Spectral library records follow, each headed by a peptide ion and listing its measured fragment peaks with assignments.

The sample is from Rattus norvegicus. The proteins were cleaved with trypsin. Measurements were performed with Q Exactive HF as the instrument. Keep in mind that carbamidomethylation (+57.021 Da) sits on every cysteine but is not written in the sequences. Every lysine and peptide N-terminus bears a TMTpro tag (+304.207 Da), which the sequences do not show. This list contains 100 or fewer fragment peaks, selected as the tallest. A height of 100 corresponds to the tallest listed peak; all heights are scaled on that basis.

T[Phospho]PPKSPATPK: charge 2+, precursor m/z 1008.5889
(138.055,3) (230.170,5) (233.181,2) (238.118,2) (248.194,2) (251.204,1)
(305.215,4)(whole tag) (323.225,1) (387.249,1) (388.252,46) (388.288,3) (406.262,3)
(451.320,3)(y1) (486.228,3)(b1) (548.373,24)(y2) (627.415,3)(internal PPK) (649.421,4)(y3) (685.919,2)(b8-H3PO4++)
(696.436,4) (714.447,3)(internal PPKS) (799.497,1)(y5-H2O) (807.498,3) (817.510,14)(y5) (882.537,3)(internal PPKSPA)
(886.532,2)(y6-H2O) (904.542,7)(y6) (937.587,1) (955.589,1) (965.575,3) (983.585,8)
(1014.660,2)(b4-H3PO4) (1083.681,2) (1101.692,3)(b5-H3PO4) (1123.645,1) (1226.745,1) (1269.784,2)(b7-H3PO4)
(1298.779,1) (1301.789,1) (1336.846,4)(y7) (1352.814,2) (1357.816,1) (1370.819,15)(b8-H3PO4)
(1375.831,13) (1388.839,1) (1433.898,10)(y8) (1486.927,1) (1506.860,2) (1512.941,7)(y9-H2O)
(1514.883,2) (1530.951,100)(y9) (1613.984,1) (1667.999,9) (1671.006,12) (1689.036,1)
(1739.049,1) (1742.054,1) (1757.055,12) (1761.070,15) (1775.070,2) (1778.079,2)
(1781.083,2) (1786.046,1) (1788.060,2) (1791.073,1) (1856.024,1) (1860.037,1)
(1900.186,5) (1917.192,58) (1935.202,19) (1998.167,1) (2015.175,12)
Estimated confidence: 0.99